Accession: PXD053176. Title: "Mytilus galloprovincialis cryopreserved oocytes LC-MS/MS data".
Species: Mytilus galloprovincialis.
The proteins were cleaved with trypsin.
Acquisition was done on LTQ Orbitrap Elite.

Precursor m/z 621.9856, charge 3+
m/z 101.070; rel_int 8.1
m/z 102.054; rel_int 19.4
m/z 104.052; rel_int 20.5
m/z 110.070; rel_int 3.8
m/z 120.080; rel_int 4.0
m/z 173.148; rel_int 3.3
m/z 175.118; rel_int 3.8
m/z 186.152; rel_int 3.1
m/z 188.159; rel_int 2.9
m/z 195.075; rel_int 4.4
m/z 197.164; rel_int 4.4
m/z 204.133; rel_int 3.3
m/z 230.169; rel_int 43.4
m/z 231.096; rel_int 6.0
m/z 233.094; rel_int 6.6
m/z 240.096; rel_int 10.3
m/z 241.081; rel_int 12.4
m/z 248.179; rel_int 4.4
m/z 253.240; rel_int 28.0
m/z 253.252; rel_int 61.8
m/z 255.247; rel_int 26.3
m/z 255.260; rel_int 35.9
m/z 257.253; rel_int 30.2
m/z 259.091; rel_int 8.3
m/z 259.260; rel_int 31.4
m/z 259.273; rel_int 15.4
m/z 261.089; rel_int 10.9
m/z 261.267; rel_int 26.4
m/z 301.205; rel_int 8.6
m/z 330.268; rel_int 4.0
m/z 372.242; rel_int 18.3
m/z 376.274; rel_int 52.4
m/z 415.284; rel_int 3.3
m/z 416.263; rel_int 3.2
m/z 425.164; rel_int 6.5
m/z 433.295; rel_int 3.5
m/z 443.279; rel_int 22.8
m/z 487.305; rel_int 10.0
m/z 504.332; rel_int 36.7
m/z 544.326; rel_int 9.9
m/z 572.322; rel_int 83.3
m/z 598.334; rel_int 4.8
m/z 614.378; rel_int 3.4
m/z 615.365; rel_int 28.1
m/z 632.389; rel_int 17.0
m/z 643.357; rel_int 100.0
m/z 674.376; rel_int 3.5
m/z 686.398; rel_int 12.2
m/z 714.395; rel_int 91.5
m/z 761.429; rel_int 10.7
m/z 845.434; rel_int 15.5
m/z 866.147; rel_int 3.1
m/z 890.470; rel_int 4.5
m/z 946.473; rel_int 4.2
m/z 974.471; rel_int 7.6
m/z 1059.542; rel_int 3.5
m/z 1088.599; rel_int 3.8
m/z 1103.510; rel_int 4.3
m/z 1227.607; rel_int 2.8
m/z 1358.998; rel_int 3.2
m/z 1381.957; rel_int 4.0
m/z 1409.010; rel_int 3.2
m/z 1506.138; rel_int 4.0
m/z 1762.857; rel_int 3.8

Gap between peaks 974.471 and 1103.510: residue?
Observed difference: 129.039. Matching residue: glutamate (E). Residue mass: 129.043.

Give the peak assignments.
376.27 (y1) | 504.33 (y2) | 632.39 (y3) | 761.43 (y4) | 890.47 (y5) | 301.21 (b1) | 372.24 (b2) | 443.28 (b3) | 572.32 (b4) | 643.36 (b5) | 714.40 (b6) | 845.43 (b7) | 974.47 (b8) | 1103.51 (b9) | 487.31 (y2-NH3) | 614.38 (y3-H2O) | 615.37 (y3-NH3) | 415.28 (a3) | 544.33 (a4) | 686.40 (a6) | 231.10 (internal-EE-CO) | 233.09 (internal-ME-CO) | 241.08 (internal-EE-H2O) | 259.09 (internal-EE) | 261.09 (internal-ME) | 101.07 (immonium Q) | 102.05 (immonium E) | 104.05 (immonium M) | 230.17 (tag ion)

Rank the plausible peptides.
(tmt)-AAAEAAMEEEQQK(tmt)
Certainty: 0.99
Other possibilities: none

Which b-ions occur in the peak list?
b1, b2, b3, b4, b5, b6, b7, b8 and b9.